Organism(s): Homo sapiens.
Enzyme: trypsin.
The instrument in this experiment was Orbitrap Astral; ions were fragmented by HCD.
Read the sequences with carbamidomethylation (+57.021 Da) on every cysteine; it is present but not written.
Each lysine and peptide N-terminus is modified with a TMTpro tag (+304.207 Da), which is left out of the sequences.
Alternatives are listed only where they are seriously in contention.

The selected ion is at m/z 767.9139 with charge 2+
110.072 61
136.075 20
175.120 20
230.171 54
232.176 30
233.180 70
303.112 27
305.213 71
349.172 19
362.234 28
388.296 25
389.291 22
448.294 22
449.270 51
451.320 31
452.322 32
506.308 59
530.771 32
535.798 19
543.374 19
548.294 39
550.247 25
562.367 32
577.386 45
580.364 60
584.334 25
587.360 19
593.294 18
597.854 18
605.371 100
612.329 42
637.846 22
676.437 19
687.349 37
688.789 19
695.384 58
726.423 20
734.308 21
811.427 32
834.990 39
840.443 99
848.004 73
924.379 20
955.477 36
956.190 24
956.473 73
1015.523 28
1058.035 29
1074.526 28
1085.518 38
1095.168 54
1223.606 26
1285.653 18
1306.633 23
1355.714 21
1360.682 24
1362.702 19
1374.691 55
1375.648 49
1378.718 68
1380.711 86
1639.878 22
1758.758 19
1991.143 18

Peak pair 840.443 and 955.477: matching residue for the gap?
The spacing comes out at 115.034. That corresponds to aspartate (D), residue mass 115.027.

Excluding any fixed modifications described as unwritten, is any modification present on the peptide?
None.

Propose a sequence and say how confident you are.
#1 GSYLDDEK, probability 99%

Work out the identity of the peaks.
136.075 is Imm-Y; 305.213 is whole tag; 362.234 is b1; 449.270 is b2; 451.320 is y1; 580.364 is y2; 584.334 is a3; 612.329 is b3; 695.384 is y3; 840.443 is b5; 955.477 is b6

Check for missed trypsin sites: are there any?
No site was missed.